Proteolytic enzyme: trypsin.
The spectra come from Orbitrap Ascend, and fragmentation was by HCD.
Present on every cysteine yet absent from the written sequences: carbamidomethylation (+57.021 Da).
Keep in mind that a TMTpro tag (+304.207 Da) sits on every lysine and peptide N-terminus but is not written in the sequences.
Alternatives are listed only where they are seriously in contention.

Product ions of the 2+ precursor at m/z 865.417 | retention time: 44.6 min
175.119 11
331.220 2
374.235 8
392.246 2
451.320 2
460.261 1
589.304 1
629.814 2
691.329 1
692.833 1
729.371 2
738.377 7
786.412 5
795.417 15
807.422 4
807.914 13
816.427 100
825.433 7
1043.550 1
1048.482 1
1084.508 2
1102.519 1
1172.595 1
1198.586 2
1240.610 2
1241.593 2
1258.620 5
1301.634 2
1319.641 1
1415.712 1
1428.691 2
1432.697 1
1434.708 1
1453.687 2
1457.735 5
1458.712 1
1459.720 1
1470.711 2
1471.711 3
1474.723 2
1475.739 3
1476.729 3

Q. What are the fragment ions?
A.
816.43 → parent-H3PO4++
175.12 → y1
1258.62 → y10
1457.74 → b10-H3PO4
629.81 → y10++
1301.63 → b9-H3PO4
331.22 → y2
729.37 → b10-H3PO4++
1241.59 → y10-NH3
1240.61 → y10-H2O
1172.60 → b8-H3PO4
1048.48 → y8
460.26 → y3
589.30 → y4
1043.55 → b7-H3PO4

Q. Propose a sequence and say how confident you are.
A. S[Phospho]PLAQMEEERR (high)